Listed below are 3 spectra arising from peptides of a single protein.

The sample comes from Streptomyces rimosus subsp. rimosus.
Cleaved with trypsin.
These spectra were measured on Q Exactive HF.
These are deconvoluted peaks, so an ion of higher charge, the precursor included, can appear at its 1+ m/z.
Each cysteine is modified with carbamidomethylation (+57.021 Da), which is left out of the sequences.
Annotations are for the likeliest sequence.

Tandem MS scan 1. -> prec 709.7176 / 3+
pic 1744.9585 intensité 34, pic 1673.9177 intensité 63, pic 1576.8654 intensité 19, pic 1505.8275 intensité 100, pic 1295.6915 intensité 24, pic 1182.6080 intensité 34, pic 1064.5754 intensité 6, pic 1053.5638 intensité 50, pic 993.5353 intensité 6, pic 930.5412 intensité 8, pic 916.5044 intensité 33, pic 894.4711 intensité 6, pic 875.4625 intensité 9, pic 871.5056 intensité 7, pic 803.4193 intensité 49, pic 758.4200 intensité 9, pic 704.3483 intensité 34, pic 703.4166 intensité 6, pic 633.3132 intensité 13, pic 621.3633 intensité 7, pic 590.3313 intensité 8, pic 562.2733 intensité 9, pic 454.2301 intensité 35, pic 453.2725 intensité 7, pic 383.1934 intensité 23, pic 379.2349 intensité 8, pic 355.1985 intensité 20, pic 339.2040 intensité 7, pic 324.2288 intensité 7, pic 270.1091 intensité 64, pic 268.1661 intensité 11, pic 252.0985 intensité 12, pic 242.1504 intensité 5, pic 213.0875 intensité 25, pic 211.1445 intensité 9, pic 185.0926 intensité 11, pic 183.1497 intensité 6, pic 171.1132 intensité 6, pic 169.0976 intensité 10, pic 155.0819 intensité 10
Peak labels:
562.27 y5
633.31 y6 +A
704.35 y7 +A
803.42 y8 +V
916.50 y9 +L
1053.56 y10 +H
1182.61 y11 +E
1295.69 y12 +L
1505.83 y14 +PL
1576.87 y15 +A
1673.92 y16 +P
1744.96 y17 +A
213.09 b2 +DP
270.11 b3 +G
383.19 b4 +L
454.23 b5 +A
252.10 b3-H2O
185.09 a2
355.20 a4
155.08 int(PG)
169.10 int(AP)
171.11 int(GL)
183.15 int(PL-CO)
211.14 int(PL)
242.15 int(GLA)
268.17 int(PGL)
324.23 int(PLL)
339.20 int(PGLA)
379.23 int(PAPL)
453.27 int(PLLE)
590.33 int(PLLEH)
621.36 int(PAPLLE)
703.42 int(PLLEHL)
Assignment: DPGLAPAPLLEHLVAAGCLGR [almost certain, 99%]

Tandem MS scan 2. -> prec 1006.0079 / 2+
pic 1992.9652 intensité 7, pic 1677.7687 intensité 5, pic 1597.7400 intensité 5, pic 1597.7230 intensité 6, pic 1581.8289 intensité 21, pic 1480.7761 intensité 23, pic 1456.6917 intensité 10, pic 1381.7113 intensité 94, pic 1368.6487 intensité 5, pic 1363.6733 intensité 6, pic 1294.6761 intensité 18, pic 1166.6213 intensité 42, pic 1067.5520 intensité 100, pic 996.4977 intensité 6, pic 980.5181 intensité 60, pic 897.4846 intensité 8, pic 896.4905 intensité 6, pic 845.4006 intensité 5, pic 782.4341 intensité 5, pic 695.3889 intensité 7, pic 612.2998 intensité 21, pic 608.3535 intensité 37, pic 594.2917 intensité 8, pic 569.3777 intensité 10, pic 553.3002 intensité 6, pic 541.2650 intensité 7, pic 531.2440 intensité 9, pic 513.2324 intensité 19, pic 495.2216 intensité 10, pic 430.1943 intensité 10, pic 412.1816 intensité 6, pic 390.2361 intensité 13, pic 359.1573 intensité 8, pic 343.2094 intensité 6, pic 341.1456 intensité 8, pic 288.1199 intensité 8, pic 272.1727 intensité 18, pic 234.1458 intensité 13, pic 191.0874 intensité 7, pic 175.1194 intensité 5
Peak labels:
175.12 y1 +R
272.17 y2 +P
343.21 y3 +A
608.35 y6 +PPA
695.39 y7 +S
980.52 y10 +PTS
1067.55 y11 +S
1166.62 y12 +V
1294.68 y13 +Q
1381.71 y14 +S
1480.78 y15 +V
1581.83 y16 +T
288.12 b3 +TAD
359.16 b4 +A
430.19 b5 +A
531.24 b6 +T
845.40 b9 +VSQ
341.15 b4-H2O
412.18 b5-H2O
513.23 b6-H2O
612.30 b7-H2O
Assignment: TADAATVSQVSPTSSPPAAPR [almost certain, 99%]

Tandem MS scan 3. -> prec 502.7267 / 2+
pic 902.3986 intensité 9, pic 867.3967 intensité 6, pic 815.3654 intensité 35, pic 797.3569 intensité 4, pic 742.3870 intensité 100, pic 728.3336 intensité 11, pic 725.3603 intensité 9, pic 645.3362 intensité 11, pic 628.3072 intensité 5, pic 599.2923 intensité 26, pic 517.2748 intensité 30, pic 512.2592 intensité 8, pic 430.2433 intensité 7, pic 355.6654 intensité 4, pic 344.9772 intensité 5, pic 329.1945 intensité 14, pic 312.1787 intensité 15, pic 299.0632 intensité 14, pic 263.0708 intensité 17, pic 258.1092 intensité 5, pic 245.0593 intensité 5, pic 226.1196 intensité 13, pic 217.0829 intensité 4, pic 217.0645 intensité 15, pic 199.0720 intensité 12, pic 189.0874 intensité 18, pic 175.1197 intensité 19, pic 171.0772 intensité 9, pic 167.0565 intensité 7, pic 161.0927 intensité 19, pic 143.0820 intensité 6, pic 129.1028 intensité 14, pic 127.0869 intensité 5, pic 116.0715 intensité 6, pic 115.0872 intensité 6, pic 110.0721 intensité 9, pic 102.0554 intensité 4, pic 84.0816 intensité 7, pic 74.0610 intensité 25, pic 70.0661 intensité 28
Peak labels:
175.12 y1 +R
329.19 y3 +PG
430.24 y4 +T
517.27 y5 +S
645.34 y6 +Q
742.39 y7 +P
263.07 b2 +M(ox)D
628.31 y6-NH3
725.36 y7-NH3
199.07 b2-CH4SO
245.06 b2-H2O
161.09 int(ST-CO)
171.08 int(ST-H2O)
189.09 int(ST)
226.12 int(PQ)
70.07 imm P
74.06 imm T
Assignment: M(ox)DPQSTPGR [almost certain, 99%]

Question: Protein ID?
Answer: 3-hydroxybutyryl-CoA dehydrogenase (mmgB1, A0ABY3YV66).

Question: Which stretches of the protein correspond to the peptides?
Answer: MDPQSTPGR (1-9), TADAATVSQVSPTSSPPAAPR (10-30), DPGLAPAPLLEHLVAAGCLGR (588-608).

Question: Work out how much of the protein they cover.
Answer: covered=51; length=620 residues; coverage=8%